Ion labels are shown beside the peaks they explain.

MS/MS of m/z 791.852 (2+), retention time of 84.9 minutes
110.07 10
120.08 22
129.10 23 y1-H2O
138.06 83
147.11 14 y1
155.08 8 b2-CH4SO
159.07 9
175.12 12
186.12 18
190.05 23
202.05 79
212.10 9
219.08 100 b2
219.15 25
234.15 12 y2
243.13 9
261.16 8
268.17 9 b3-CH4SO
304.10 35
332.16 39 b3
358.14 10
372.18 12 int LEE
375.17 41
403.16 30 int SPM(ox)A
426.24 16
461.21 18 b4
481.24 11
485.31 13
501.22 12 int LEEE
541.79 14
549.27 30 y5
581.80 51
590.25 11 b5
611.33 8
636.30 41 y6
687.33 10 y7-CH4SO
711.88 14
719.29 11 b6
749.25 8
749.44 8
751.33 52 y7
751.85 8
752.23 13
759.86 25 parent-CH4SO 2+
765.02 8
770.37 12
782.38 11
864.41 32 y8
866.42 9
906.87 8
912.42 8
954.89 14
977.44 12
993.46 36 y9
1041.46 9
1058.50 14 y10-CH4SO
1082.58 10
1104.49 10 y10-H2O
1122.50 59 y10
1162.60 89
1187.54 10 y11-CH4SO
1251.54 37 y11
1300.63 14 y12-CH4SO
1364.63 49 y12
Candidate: AM(ox)LEEEIDSPM(ox)ASK (0.99)
Mods: oxidation on M2 and oxidation on M11; Formula: C64H107N15O27S2; Calculated mass: 1581.6902 Da; Matched intensity: 49%; Residues the ladder does not order: A1-M2, P10-A12

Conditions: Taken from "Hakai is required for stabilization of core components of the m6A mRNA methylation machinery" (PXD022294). Sample organism: Drosophila melanogaster. Experimental condition: strain: S2R+; material: cells; genotype: control knockdown (lacZ dsRNA). The peptides result from digestion with trypsin. Mass spectrometer Q Exactive Plus, fragmentation HCD.